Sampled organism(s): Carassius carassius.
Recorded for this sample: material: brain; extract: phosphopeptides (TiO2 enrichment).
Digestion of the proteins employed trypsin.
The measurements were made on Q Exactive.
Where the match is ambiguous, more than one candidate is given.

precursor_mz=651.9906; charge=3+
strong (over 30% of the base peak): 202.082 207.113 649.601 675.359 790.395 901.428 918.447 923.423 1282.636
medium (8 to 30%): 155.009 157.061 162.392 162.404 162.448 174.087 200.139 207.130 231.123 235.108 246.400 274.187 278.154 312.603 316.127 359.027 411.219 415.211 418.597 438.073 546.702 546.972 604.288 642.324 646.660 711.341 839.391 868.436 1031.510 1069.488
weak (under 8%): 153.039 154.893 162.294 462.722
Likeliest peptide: NSNLDKHNLQDFIHMK
P(correct): 0.99
Modifications: none | Formula: C84H132N26O26S | Calculated monoisotopic mass: 1952.9527 Da | Bonds covered: 9 of 15 | Precursor neutral mass: 1952.950 Da | Stretches of unproven order: N1-S2, L4-K6, H7-N8, F12-I13, M15-K16
Assigned peaks: 790.395 [y6] | 918.447 [y7] | 675.359 [y5] | 202.082 [b2] | 923.423 [b8] | 1282.636 [y10] | 901.428 [y7-17] | 415.211 [y3] | 868.436 [y14-17(2+)] | 174.087 [a2] | 278.154 [y2] | 316.127 [b3]